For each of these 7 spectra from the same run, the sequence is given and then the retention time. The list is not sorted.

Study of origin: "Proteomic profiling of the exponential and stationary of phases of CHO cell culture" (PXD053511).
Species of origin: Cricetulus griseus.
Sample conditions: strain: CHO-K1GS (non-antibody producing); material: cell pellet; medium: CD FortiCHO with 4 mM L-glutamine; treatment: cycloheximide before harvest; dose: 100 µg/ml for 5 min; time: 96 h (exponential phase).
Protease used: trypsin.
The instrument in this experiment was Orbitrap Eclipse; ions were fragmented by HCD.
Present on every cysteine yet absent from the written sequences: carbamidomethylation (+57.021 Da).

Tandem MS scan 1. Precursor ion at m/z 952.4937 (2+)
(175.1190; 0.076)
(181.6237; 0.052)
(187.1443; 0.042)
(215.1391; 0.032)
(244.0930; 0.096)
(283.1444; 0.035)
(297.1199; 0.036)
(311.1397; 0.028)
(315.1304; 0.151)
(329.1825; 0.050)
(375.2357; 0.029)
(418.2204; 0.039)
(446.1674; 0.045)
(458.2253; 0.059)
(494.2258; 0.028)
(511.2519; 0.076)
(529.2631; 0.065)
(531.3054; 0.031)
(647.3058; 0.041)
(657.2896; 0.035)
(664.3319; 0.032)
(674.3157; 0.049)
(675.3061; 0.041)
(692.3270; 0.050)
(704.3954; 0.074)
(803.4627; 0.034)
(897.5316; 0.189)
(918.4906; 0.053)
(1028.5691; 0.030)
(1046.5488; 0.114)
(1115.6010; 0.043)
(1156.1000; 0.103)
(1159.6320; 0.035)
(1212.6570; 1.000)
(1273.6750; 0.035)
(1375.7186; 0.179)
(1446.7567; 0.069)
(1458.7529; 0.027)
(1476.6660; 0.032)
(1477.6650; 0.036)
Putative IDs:
* TLNEAYPSMPVGIIGWR: 99%
Peak labels: 175.12 is y1, 187.14 is a2, 215.14 is b2, 244.09 is int NE, 297.12 is int NEA-H2O, 315.13 is int NEA, 329.18 is b3, 418.22 is y3, 458.23 is b4, 511.25 is b5-H2O, 529.26 is b5, 531.31 is y4, 664.33 is a6, 674.32 is b6-H2O, 675.31 is b6-NH3, 692.33 is b6, 897.53 is y8, 1028.57 is y9, 1115.60 is y10, 1212.66 is y11, 1375.72 is y12, 1446.76 is y13
Probable second peptide in the scan: FYEPQQGSIYLAGQNIQDVSLESLR/3 at m/z 952.48, with 311.14 is b2, 375.24 is y3, 704.40 is y6, 803.46 is y7, 918.49 is y8, 1046.55 is y9, 1159.63 is y10, 1273.68 is y11, 1458.75 is y13
Recorded at 96.9 min

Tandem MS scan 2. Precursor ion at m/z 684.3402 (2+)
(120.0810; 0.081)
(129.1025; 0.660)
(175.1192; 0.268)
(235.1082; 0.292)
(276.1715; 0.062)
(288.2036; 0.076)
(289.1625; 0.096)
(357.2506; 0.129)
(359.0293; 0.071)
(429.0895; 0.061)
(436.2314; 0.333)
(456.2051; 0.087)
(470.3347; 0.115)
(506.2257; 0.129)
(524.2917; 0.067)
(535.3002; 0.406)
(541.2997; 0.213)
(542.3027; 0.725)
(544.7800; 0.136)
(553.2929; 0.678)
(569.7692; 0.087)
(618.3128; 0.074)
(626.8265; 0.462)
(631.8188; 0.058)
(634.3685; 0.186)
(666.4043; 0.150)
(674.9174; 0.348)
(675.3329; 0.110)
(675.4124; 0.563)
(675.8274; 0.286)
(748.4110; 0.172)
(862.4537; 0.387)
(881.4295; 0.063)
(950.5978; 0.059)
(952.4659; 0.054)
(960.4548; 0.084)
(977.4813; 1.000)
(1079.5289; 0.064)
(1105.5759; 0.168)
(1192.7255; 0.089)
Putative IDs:
* DFKDNNVVFNR: 99%
Peak labels: 120.08 is F immonium, 175.12 is y1, 235.11 is a2, 276.17 is int FK, 289.16 is y2, 436.23 is y3, 506.23 is b4, 535.30 is y4, 544.78 is y9-NH3++, 553.29 is y9++, 618.31 is y10-NH3++, 626.83 is y10++, 634.37 is y5, 675.33 is p-H2O++, 675.83 is p-NH3++, 748.41 is y6, 862.45 is y7, 960.45 is y8-NH3, 977.48 is y8, 1105.58 is y9
Recorded at 45.5 min

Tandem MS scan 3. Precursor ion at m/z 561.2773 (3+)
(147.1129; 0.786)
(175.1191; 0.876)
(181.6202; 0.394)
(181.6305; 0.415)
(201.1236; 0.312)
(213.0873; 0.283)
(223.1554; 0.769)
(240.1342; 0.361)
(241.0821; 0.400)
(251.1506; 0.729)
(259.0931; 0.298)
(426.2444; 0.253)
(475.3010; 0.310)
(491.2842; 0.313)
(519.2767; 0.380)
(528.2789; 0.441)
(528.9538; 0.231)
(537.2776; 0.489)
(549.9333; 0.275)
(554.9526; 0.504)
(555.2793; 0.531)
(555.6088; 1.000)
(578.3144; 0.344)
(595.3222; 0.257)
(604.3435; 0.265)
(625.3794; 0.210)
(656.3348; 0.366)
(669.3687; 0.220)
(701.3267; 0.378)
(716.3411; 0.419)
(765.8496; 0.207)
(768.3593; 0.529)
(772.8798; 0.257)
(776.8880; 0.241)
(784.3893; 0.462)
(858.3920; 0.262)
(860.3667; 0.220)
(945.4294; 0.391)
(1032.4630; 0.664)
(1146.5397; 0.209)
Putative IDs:
* HIGTQISSDSHGSIDK: 99%
Peak labels: 147.11 is y1, 201.12 is int IS, 223.16 is a2, 251.15 is b2, 519.28 is y5, 537.28 is b5, 555.28 is p-H2O+++, 555.61 is p-H2O+++ M+1, 656.33 is y6, 716.34 is y14++, 768.36 is b15++, 772.88 is y15++, 858.39 is y8, 945.43 is y9, 1032.46 is y10
Recorded at 17.9 min

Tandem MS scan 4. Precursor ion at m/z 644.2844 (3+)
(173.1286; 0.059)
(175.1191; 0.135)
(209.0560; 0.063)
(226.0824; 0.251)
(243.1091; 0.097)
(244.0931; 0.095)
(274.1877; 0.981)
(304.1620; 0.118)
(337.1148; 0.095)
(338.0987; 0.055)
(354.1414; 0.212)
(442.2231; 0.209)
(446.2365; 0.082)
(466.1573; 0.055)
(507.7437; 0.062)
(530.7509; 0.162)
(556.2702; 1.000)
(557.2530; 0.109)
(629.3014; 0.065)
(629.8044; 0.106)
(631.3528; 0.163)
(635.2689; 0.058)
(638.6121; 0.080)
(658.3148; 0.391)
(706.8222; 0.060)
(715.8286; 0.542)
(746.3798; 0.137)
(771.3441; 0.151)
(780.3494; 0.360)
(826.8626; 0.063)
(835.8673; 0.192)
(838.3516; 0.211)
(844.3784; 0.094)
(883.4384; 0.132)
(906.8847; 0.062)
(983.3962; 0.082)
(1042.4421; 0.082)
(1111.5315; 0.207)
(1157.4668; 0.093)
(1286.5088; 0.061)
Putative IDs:
* ENQEDGFPMHDGKGDVR: 99%
Peak labels: 175.12 is y1, 226.08 is b2-H2O, 243.11 is int NQ, 244.09 is b2, 274.19 is y2, 354.14 is b3-H2O, 442.22 is y8++, 446.24 is y4, 507.74 is y9++, 556.27 is y10++, 629.80 is y11++, 631.35 is y6, 638.61 is p-NH3+++, 658.31 is y12++, 706.82 is y13-H2O++, 715.83 is y13++, 746.38 is y7, 771.34 is y14-H2O++, 780.35 is y14++, 835.87 is y15-NH3++, 844.38 is y15++, 883.44 is y8, 1111.53 is y10
Recorded at 28.7 min

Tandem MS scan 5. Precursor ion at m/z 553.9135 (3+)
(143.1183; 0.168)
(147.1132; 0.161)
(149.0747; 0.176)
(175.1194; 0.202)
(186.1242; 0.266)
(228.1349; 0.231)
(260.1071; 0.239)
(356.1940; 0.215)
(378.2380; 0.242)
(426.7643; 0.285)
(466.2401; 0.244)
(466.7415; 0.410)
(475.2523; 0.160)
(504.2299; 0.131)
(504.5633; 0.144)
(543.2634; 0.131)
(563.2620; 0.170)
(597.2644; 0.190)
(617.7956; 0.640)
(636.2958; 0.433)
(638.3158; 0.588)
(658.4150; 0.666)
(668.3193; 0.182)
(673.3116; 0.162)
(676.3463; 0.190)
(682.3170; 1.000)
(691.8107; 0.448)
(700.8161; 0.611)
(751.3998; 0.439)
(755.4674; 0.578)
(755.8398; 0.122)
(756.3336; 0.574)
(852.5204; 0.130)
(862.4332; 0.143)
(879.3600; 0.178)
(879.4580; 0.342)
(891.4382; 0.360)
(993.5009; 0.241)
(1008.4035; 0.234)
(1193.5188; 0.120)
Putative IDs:
* MQEGEGHSQLCLDR: 99%
Peak labels: 175.12 is y1, 260.11 is b2, 466.24 is int HSQL, 543.26 is y9++, 563.26 is y4, 636.30 is y11++, 676.35 is y5, 691.81 is y12-H2O++, 700.82 is y12++, 755.84 is y13-H2O++, 756.33 is y13-NH3++, 891.44 is y7
Probable second peptide in the scan: INQLYEQAK/2 at m/z 553.80, with 147.11 is y1, 228.13 is b2, 356.19 is b3, 475.25 is y4, 638.32 is y5, 751.40 is y6, 879.46 is y7, 993.50 is y8
Recorded at 30.0 min

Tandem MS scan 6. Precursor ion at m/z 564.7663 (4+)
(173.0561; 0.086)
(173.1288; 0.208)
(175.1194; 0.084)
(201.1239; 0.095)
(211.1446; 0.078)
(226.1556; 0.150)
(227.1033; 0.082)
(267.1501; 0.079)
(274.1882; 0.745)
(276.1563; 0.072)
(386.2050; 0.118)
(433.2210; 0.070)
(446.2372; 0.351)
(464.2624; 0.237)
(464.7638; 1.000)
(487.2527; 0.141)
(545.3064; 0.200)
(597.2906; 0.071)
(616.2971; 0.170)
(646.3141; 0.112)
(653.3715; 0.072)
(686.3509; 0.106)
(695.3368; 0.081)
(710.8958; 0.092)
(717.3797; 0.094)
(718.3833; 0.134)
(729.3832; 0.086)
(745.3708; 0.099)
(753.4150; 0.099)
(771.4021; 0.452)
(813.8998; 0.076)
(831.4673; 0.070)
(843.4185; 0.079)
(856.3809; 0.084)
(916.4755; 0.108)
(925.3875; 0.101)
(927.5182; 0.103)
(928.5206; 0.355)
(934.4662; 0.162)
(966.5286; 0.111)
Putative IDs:
* GDFFYHSENPKYPEVGDVR: 99%
Peak labels: 173.06 is b2, 175.12 is y1, 226.16 is int PK, 227.10 is int PE, 274.19 is y2, 386.21 is y7++, 446.24 is y4, 545.31 is y5, 597.29 is y15+++, 646.31 is y16+++, 695.34 is y17+++, 745.37 is y13++, 771.40 is y7, 813.90 is y14++, 856.38 is b14++, 934.47 is y8
Recorded at 55.4 min

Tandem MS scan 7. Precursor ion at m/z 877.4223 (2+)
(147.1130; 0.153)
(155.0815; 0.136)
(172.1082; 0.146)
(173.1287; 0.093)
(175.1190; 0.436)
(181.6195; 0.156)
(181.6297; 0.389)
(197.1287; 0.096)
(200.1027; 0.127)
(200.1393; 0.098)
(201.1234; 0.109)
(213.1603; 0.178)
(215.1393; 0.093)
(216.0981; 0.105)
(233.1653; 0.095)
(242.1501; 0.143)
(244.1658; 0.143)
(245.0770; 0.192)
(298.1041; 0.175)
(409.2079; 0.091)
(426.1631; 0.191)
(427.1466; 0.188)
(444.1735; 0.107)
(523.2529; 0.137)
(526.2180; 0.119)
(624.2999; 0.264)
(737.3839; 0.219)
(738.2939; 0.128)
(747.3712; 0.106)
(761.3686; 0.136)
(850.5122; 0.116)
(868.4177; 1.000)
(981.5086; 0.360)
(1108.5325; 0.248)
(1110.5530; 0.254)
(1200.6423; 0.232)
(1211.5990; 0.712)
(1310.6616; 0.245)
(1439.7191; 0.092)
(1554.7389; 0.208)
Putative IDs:
* QADEVTEIMLTNFDK: 99%
Peak labels: 147.11 is y1, 172.11 is a2, 173.13 is int VT-CO, 197.13 is int LT-H2O, 200.10 is b2, 201.12 is int VT, 215.14 is int LT, 216.10 is int TN, 245.08 is int DE, 298.10 is b3-NH3, 409.21 is y3, 426.16 is b4-H2O, 427.15 is b4-NH3, 444.17 is b4, 523.25 is y4, 526.22 is b5-NH3, 624.30 is y5, 737.38 is y6, 868.42 is y7, 981.51 is y8, 1110.55 is y9, 1211.60 is y10, 1310.66 is y11, 1439.72 is y12, 1554.74 is y13
Recorded at 88.5 min